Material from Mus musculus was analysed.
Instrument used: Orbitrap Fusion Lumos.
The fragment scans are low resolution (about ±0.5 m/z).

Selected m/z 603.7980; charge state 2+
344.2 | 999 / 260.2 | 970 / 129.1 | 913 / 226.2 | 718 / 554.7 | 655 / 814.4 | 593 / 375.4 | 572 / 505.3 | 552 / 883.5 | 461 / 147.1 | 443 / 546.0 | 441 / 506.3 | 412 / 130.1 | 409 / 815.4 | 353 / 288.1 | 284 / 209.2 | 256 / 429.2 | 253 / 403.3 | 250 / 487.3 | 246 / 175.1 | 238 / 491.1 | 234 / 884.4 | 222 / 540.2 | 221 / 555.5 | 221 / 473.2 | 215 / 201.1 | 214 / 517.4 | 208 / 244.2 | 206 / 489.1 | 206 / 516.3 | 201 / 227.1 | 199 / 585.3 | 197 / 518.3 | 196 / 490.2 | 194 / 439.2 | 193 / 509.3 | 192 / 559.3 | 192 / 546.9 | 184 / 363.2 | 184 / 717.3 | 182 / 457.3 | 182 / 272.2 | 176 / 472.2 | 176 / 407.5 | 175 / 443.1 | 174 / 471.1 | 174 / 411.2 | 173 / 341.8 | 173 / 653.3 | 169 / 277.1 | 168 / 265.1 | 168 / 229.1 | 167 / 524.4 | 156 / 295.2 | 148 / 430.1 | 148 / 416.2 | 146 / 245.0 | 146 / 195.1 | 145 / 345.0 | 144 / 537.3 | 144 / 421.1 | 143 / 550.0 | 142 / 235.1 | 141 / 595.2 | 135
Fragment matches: {"175.1": "y1", "375.4": "y3", "559.3": "y5", "814.4": "y8", "226.2": "b2", "883.5": "y9-H3PO4", "209.2": "b2-NH3", "295.2": "b3-H3PO4", "473.2": "b4-NH3", "472.2": "y4 or b4-H2O", "717.3": "y7 or b7-H2O", "554.7": "precursor-H3PO4²⁺", "815.4": "y8 isotope", "884.4": "y9-H3PO4 isotope"}
Possible identities:
  KPS(ph)PSASPTVR: 99%
Elemental formula: C48H84N15O19P | Theoretical neutral mass: 1205.5806 Da | Matched intensity: 28% | Bonds covered: 5 of 10 | Protein: MICAL-like protein 1 (Micall1, Q8BGT6) | Location: 645-655 | Species: Mus musculus | Measured neutral mass: 1205.581 Da | Residues whose order the peaks leave open: K1-P2, P4-A6, S7-P8, T9-V10